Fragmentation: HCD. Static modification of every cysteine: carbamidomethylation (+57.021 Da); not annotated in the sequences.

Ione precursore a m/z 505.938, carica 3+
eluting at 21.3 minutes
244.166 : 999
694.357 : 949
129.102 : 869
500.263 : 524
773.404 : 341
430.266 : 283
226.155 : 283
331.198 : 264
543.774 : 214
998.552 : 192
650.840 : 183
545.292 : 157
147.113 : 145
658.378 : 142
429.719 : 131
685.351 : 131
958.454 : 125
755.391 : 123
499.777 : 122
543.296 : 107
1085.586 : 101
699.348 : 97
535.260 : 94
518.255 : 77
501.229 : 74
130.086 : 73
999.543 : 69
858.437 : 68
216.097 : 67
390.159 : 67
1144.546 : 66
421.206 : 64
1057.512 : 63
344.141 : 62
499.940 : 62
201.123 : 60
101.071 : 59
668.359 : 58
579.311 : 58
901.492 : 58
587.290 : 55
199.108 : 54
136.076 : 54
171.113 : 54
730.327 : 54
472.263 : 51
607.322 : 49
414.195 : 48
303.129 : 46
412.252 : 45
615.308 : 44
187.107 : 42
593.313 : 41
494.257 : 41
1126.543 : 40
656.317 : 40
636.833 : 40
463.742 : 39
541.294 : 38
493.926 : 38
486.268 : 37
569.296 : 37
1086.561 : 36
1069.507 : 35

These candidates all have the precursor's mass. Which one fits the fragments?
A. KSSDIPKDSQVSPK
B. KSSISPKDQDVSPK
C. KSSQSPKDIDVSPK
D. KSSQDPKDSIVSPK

C, which is KSSQSPKDIDVSPK. Compare the matched b and y ions: 12 for A, 14 for B, 24 for C and 14 for D.

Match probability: 99%
Fragment assignments:
| m/z | ion |
|---|---|
| 101.07 | Q immonium |
| 129.10 | y1-H2O |
| 130.09 | y1-NH3 |
| 147.11 | y1 |
| 187.11 | int VS |
| 199.11 | b2-NH3 |
| 216.10 | int SQ |
| 226.16 | y2-H2O |
| 244.17 | y2 |
| 303.13 | int SSQ |
| 331.20 | y3 |
| 390.16 | int SSQS |
| 412.25 | y4-H2O |
| 414.20 | b4-NH3 |
| 421.21 | b8-NH3++ |
| 429.72 | b8++ |
| 430.27 | y4 |
| 486.27 | b9++ |
| 499.78 | y9++ |
| 499.94 | prec-H2O+++ |
| 500.26 | prec-NH3+++ |
| 501.23 | b5-NH3 |
| 518.26 | b5 |
| 535.26 | b10-NH3++ |
| 543.30 | y10++ |
| 543.77 | b10++ |
| 545.29 | y5 |
| 569.30 | int PKDID |
| 593.31 | b11++ |
| 607.32 | y11++ |
| 615.31 | b6 |
| 636.83 | b12++ |
| 650.84 | y12++ |
| 658.38 | y6 |
| 668.36 | int PKDIDV |
| 685.35 | b13++ |
| 694.36 | y13++ |
| 755.39 | y7-H2O |
| 773.40 | y7 |
| 858.44 | b8 |
| 901.49 | y8 |
| 998.55 | y9 |
| 1069.51 | b10-NH3 |
| 1085.59 | y10 |